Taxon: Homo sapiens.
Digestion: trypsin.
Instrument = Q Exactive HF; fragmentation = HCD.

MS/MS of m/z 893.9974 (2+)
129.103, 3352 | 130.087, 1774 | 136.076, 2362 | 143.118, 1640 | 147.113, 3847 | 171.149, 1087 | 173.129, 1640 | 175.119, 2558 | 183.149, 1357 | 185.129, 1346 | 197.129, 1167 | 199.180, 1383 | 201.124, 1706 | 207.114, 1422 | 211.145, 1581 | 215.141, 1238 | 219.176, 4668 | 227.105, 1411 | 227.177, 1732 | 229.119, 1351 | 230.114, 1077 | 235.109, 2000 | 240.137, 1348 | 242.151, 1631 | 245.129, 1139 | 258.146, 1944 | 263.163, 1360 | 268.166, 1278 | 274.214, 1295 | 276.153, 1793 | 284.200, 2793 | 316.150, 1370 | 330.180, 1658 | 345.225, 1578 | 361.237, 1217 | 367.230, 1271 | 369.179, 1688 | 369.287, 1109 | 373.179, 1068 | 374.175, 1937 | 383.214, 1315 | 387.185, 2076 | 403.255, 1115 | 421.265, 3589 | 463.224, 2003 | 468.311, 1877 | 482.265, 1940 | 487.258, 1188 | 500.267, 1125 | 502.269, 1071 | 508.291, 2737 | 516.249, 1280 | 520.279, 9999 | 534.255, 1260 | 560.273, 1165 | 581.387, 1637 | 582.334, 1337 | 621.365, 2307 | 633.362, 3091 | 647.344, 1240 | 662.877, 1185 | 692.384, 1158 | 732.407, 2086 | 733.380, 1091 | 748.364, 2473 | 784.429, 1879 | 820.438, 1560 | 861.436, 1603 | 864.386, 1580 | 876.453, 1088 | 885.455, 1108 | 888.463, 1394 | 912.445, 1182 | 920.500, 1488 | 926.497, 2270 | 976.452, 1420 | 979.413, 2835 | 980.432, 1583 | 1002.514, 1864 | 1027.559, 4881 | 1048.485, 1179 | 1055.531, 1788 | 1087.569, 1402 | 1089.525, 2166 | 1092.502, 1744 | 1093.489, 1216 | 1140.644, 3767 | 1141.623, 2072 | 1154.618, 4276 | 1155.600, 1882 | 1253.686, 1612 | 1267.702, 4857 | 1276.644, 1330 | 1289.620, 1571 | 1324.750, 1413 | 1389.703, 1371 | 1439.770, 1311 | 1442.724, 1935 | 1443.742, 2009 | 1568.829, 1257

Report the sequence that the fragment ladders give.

Taking the precursor at m/z 893.9974 with its charge of 2+, we get a neutral mass of 1785.980 Da.

y ions: C-terminus first, starting mass water plus a proton (19.018):
y1 147.113: +128.095 = K
y2 276.153: +129.040 = E
y4 520.279: +244.126 = a gap that fits F + P, or L/I + M (order open)
y5 633.362: +113.083 = L/I
y 926.497: +293.135 = a gap, left open
y 1027.559: +101.062 = T
y 1140.644: +113.085 = L/I
y 1324.750: +184.106 = a gap that fits A + L/I (order open)
y 1439.770: +115.020 = D
Last y ion to MH+: 347.22 = a gap, left open

Reading from the N-terminal end, the b series starts at a proton (1.007):
b2 235.109: +234.102 = a gap that fits A + Y, or F + S, or H + P (order open)
b4 463.224: +228.115 = a gap that fits D + L/I, or E + V (order open)
b5 534.255: +71.031 = A
b6 647.344: +113.089 = L/I
b 1154.618: +507.274 = a gap, left open
b 1267.702: +113.084 = L/I

Given the precursor mass, the b ion at 235.109 and the y ion at 1439.770 break bonds that are 113.12 apart: L/I

Partial sequence: {234.102}LDALLT{293.135}L{244.126}EK. Leu and Ile weigh the same, so both are written L.

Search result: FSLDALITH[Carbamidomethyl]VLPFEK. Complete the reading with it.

FS weighs 234.100, for the gap of 234.102.
H[Carbamidomethyl]V weighs 293.149, for the gap of 293.135.
PF weighs 244.121, for the gap of 244.126.
Its calculated mass is 1785.967 Da, and the precursor gives 1785.980.

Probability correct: 90%
Annotated peaks:
y1-H2O 129.103
y1-NH3 130.087
y1 147.113
a2 207.114
b2 235.109
y2-H2O 258.146
y2 276.153
int. SLD 316.150
b3-H2O 330.180
int. SLDA 387.185
b4 463.224
int. LPFE 487.258
y4-H2O 502.269
int. ITH[Carbamidomethyl]V 508.291
b5-H2O 516.249
y4 520.279
b5 534.255
y5 633.362
b6 647.344
y11 2+ 662.877
y7 926.497
y8 1027.559
b9 1055.531
y9 1140.644
b10 1154.618
b11 1267.702
y11 1324.750
y12 1439.770